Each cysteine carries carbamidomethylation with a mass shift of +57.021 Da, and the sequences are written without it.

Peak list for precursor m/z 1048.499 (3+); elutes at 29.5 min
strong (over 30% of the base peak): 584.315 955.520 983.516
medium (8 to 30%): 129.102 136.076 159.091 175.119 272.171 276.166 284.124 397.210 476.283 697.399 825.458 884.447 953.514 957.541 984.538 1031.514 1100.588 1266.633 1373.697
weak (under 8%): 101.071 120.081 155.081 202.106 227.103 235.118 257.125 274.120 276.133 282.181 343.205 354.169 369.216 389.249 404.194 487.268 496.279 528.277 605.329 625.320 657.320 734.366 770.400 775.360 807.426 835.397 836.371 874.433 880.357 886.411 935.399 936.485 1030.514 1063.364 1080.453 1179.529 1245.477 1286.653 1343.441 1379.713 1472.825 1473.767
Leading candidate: VSITCSGSSSNVGTGNYVSWFQQIPGSAPR, probability 90%
Mods: only the fixed ones; Share of listed intensity explained: 46%; Cleavages seen: 12 of 29; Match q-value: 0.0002; Neutral mass: 3142.475 Da; Residues the ladder does not order: V1-N11, G13-V18, P25-S27
Ions assigned:
mz,ion
175.119,y1
272.171,y2
343.205,y3
584.315,y6
697.399,y7
825.458,y8
953.514,y9
1100.588,y10
1286.653,y11
1373.697,y12
1080.453,b11
1179.529,b12
936.485,y9-NH3
282.181,b3-H2O
155.081,internal PG
257.125,internal QQ
274.120,internal SW
276.133,internal FQ
404.194,internal FQQ
101.071,imm. Q
120.081,imm. F
136.076,imm. Y
159.091,imm. W

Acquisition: Proteins were proteolysed with trypsin. For these measurements the instrument was Orbitrap Exploris 480.